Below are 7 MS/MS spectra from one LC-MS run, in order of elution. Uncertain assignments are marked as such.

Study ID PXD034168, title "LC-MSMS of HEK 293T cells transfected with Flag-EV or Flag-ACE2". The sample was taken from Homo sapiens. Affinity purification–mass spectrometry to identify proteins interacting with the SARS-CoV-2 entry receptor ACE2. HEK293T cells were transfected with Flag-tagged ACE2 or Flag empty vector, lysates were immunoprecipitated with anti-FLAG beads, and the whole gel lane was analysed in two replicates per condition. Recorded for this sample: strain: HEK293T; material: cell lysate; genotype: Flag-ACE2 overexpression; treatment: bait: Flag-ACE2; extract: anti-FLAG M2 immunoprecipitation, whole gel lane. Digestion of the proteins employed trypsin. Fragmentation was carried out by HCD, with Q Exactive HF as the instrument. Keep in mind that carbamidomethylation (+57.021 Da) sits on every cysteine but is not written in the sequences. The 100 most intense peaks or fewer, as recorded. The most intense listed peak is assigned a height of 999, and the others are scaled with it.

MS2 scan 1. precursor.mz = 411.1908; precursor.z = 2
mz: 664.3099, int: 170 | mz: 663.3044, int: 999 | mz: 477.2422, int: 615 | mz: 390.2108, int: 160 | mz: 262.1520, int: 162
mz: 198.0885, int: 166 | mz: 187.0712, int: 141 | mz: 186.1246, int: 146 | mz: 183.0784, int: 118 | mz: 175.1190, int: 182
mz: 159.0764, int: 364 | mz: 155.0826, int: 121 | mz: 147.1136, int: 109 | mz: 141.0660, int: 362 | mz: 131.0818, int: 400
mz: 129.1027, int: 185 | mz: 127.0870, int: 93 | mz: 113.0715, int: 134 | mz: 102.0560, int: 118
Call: GTGESQSR, confident
Chemical formula: C30H52N12O15; Calculated mass: 820.3675 Da; Taxon: Homo sapiens; Precursor neutral mass: 820.367 Da; Order taken from the database: G1-T2, G3-E4
Marked peaks:
102.06  imm E
131.08  a2
141.07  b2-H2O
159.08  b2
175.12  y1
187.07  internal GE
198.09  b3-H2O
262.15  y2
390.21  y3
477.24  y4
663.30  y6
664.31  y6 13C

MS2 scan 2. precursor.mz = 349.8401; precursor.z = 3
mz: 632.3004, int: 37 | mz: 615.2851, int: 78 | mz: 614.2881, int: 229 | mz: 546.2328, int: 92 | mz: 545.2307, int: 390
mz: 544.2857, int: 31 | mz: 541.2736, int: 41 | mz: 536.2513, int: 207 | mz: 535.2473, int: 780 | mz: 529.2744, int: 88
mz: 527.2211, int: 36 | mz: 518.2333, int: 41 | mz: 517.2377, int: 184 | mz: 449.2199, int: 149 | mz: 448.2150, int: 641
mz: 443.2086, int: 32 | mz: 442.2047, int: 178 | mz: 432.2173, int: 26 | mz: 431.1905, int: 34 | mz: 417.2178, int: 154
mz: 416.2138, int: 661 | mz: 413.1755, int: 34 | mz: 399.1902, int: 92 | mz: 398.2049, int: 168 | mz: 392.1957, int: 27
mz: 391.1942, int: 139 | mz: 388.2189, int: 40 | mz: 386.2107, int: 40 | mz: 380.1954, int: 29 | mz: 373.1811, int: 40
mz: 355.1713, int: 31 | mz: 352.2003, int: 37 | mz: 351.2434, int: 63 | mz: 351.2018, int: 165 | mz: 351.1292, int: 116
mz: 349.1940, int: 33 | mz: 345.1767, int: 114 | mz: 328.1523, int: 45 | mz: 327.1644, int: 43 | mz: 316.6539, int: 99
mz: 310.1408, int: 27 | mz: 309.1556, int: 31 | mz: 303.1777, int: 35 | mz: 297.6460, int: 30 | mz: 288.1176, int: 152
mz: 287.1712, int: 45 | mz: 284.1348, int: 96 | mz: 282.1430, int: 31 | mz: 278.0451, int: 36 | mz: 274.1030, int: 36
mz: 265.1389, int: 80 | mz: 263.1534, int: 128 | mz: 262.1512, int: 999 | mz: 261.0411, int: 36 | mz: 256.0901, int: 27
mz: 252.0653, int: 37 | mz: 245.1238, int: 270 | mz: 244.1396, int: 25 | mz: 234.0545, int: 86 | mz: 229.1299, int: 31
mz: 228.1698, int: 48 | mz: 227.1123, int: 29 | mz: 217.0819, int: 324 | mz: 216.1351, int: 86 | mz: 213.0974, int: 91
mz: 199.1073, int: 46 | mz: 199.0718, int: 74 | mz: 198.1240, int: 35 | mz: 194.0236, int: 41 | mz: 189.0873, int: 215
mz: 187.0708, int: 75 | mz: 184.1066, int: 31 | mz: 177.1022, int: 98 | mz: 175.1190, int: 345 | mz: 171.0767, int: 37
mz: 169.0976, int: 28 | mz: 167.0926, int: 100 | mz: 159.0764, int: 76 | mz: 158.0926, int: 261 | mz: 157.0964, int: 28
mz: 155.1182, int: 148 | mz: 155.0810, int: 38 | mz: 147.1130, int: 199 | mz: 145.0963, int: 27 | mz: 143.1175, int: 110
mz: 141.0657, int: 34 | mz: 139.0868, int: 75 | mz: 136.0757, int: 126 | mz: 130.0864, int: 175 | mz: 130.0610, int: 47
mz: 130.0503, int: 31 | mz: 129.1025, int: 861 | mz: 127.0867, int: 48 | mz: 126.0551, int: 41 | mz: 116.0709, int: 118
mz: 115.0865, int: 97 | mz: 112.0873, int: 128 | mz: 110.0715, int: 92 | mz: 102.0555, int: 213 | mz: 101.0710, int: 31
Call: KSEAPSGESR, confident
Chemical formula: C41H70N14O18; Calculated mass: 1046.4993 Da; Precursor neutral mass: 1046.498 Da; Order taken from the database: K1-S2
Marked peaks:
102.06  imm E
112.09  imm R-NH3
158.09  y1-NH3
159.08  internal GE-CO
169.10  internal AP
175.12  y1
187.07  internal GE
189.09  internal SE-CO
198.12  b2-H2O
199.07  internal SE-H2O
199.11  b2-NH3
216.14  b2
217.08  internal SE
244.14  y2-H2O
245.12  y2-NH3
262.15  y2
263.15  y2 13C
274.10  internal SGE
288.12  internal SEA
316.65  y6^2+
327.16  b3-H2O
328.15  b3-NH3
345.18  b3
373.18  y3-H2O
388.22  a4
391.19  y3
392.20  y3 13C
398.20  b4-H2O
399.19  b4-NH3
416.21  b4
417.22  b4 13C
431.19  y4-NH3
448.22  y4
449.22  y4 13C
517.24  y5-H2O
535.25  y5
536.25  y5 13C
614.29  y6-H2O
632.30  y6

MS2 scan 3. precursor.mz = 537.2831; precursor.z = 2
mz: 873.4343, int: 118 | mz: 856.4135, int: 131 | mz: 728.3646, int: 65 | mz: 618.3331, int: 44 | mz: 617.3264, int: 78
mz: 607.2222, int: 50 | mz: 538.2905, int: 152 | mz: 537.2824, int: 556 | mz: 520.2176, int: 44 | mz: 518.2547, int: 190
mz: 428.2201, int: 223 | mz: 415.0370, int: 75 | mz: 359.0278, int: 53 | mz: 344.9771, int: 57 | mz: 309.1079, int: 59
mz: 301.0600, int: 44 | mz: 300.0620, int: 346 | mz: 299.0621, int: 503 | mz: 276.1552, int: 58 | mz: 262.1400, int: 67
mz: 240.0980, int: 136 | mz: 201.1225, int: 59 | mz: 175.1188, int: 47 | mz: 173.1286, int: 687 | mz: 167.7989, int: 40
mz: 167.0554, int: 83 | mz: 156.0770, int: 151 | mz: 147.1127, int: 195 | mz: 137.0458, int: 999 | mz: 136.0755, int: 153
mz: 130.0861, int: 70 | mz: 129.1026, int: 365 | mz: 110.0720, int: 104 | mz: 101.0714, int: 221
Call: TVQQVNQEK, probable
Chemical formula: C44H76N14O17; Calculated mass: 1072.5513 Da; Taxon: Homo sapiens; Precursor neutral mass: 1072.552 Da; Order taken from the database: T1-V2, N6-Q7
Marked peaks:
101.07  imm Q
129.10  y1-H2O
130.09  y1-NH3
147.11  y1
173.13  a2
201.12  b2
276.16  y2
428.22  y7-H2O^2+
518.25  y4
537.28  precursor^2+
617.33  y5
618.33  y5 13C
856.41  y7-NH3
873.43  y7

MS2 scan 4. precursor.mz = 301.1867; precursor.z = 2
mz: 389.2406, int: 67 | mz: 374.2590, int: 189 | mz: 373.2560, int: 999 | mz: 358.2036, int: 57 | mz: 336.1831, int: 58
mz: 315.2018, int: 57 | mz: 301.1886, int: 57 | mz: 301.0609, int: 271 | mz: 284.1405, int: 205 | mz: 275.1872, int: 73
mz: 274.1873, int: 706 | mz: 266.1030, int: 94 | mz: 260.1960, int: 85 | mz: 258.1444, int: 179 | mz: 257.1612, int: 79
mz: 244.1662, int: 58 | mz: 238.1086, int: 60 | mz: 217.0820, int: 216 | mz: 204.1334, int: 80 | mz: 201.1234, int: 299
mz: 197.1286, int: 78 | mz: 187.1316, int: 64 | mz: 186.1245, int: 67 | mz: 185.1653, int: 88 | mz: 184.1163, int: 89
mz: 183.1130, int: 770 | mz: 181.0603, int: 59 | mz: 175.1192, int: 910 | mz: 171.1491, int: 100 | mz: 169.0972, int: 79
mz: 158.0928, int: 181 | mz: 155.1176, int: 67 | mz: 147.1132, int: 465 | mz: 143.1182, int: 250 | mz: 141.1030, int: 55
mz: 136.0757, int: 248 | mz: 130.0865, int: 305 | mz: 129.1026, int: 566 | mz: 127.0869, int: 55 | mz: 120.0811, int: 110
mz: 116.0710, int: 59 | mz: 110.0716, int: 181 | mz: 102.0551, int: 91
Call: unassigned
Precursor neutral mass: 600.359 Da

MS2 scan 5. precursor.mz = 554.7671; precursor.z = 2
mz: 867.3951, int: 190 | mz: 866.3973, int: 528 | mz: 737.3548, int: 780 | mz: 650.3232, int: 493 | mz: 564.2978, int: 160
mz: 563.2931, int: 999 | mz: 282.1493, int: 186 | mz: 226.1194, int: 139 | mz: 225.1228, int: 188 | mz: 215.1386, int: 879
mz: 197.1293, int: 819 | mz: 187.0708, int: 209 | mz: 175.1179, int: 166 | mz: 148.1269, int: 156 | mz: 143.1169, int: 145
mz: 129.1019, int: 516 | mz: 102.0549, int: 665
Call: EIESSPQYR, probable
Chemical formula: C47H73N13O18; Calculated mass: 1107.5197 Da; Taxon: Homo sapiens; Precursor neutral mass: 1107.520 Da; Order taken from the database: E1-I2, P6-Y8
Marked peaks:
102.05  a1
175.12  y1
215.14  a2
225.12  b2-H2O
226.12  internal PQ
282.15  y4^2+
563.29  y4
564.30  y4 13C
650.32  y5
737.35  y6
866.40  y7
867.40  y7 13C

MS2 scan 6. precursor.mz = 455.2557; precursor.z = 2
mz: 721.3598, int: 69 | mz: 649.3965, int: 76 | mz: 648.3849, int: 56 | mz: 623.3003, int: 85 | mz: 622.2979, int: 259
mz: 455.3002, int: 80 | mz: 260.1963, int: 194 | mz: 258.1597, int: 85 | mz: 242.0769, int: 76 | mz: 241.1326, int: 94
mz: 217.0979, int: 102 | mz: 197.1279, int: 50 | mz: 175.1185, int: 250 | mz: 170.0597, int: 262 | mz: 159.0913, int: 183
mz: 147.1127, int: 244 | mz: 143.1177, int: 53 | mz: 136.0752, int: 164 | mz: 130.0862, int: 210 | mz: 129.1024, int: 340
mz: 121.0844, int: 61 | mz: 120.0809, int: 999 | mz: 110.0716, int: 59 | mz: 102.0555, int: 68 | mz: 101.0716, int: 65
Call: no reliable match
Precursor neutral mass: 908.497 Da

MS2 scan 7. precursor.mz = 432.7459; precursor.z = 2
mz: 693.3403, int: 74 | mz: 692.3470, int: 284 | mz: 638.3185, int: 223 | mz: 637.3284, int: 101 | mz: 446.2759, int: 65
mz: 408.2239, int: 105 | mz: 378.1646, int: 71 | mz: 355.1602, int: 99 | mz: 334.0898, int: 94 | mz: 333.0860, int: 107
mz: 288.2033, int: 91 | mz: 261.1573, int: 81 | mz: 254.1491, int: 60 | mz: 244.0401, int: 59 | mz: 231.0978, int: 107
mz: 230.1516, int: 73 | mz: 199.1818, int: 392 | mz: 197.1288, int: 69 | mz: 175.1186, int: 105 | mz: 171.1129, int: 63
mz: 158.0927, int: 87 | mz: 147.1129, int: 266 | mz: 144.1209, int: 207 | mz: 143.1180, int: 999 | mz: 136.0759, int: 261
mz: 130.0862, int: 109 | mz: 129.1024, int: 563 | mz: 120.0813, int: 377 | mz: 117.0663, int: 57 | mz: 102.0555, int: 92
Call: no reliable match
Precursor neutral mass: 863.477 Da